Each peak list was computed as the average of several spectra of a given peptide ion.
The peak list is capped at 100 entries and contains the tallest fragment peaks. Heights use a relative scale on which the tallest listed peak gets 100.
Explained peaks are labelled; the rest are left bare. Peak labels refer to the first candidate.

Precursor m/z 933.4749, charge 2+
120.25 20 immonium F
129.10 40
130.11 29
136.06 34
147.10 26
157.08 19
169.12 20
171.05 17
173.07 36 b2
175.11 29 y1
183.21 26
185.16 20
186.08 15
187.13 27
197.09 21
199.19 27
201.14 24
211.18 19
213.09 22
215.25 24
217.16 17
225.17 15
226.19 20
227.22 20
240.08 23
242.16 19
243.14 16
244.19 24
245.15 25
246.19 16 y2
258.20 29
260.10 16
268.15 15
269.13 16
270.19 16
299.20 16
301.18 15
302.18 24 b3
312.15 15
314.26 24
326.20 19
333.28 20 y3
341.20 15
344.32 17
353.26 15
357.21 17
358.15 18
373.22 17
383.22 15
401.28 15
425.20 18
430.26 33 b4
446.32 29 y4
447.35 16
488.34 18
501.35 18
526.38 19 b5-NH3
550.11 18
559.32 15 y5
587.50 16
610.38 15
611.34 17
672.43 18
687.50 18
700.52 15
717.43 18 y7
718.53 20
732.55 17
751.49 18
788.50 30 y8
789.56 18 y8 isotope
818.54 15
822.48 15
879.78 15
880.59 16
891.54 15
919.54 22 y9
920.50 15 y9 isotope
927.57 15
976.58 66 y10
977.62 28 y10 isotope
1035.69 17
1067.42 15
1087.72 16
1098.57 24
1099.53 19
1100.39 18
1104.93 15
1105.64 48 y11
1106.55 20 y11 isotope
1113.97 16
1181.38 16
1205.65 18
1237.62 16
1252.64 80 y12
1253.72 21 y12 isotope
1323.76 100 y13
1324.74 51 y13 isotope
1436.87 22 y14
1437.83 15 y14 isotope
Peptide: TAEQIAFEGMASAIISAR 99%
Modified residues: none | Molecular formula: C80H132N22O27S | Theoretical neutral mass: 1864.9353 Da | Intensity explained: 36% | Bond coverage: 15 of 17 | Order not fixed by the main ion series: T1-A2, S12-A13

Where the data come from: The biological material was derived from Zea mays. Fragmentation type: HCD. Fragment tolerance: 0.5 m/z.